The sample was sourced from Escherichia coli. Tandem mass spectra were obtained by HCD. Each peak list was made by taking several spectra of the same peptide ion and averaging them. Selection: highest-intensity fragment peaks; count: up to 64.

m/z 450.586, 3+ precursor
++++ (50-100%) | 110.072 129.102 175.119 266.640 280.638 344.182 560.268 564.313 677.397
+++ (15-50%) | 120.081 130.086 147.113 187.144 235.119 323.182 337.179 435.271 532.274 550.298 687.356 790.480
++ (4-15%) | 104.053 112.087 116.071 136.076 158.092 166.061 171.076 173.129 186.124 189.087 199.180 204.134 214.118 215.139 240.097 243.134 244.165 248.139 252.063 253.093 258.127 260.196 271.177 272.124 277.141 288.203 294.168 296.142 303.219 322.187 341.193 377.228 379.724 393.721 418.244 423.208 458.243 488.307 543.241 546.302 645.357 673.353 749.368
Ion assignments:
y1: 175.119
y2: 288.203
y3: 435.271
y4: 564.313
y5: 677.397
y6: 790.480
b2: 294.168
b3: 423.208
b4: 560.268
b4²⁺: 280.638
b5: 673.353
b5²⁺: 337.179
b6²⁺: 393.721
b7²⁺: 458.243
y1-NH3: 158.092
y2-NH3: 271.177
y3-NH3: 418.244
y4-H2O: 546.302
b2-NH3: 277.141
b4-NH3: 543.241
b4-NH3²⁺: 272.124
a4: 532.274
a5: 645.357
int. LE-CO: 215.139
int. LE: 243.134
Imm-H: 110.072
Imm-R-NH3: 112.087
Imm-F: 120.081
Suggested sequence: HREHLLEFIR
Match confidence: 99%
Mods: none
Intensity explained: 53%
Bond coverage: 8 of 9
Protein: Ferric siderophore reductase (fhuF, P39405)
Position in protein: 36-45